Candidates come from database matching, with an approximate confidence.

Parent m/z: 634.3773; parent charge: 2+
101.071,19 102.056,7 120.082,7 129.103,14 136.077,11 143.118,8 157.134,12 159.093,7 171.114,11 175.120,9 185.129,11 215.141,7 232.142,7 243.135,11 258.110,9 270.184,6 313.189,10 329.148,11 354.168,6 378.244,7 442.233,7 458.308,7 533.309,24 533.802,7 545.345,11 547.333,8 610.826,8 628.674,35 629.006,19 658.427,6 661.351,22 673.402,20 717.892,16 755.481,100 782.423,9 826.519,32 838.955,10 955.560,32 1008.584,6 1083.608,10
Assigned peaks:
175.120 → y1
232.142 → y2
458.308 → y4
545.345 → y5
658.427 → y6
755.481 → y7
378.244 → y7^2
826.519 → y8
955.560 → y9
185.129 → b2
313.189 → b3
442.233 → b4
533.309 → y10-H2O^2
533.802 → y10-NH3^2
157.134 → a2
143.118 → int. IG-CO
171.114 → int. IG
258.110 → int. QE
329.148 → int. AQE
101.071 → immonium Q
102.056 → immonium E
Peptide call: LAQEAPLSLIGR (prob. 0.99)
Modifications: none
Formula: C56H98N16O17
Calculated mass: 1266.7296 Da
Observed mass: 1266.740 Da
Specificity: one end was not made by the enzyme

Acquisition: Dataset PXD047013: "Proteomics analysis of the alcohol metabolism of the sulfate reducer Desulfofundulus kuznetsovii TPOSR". Species of origin: Desulfofundulus sp. TPOSR. The sample: strain: TPOSR (DSM 110707); genome: GCF_011393055.1; material: cells; treatment: lactate (20 mM) as electron donor; time: mid-exponential phase. Protein cleavage by trypsin. Spectra were recorded on Orbitrap Exploris 480 using HCD fragmentation.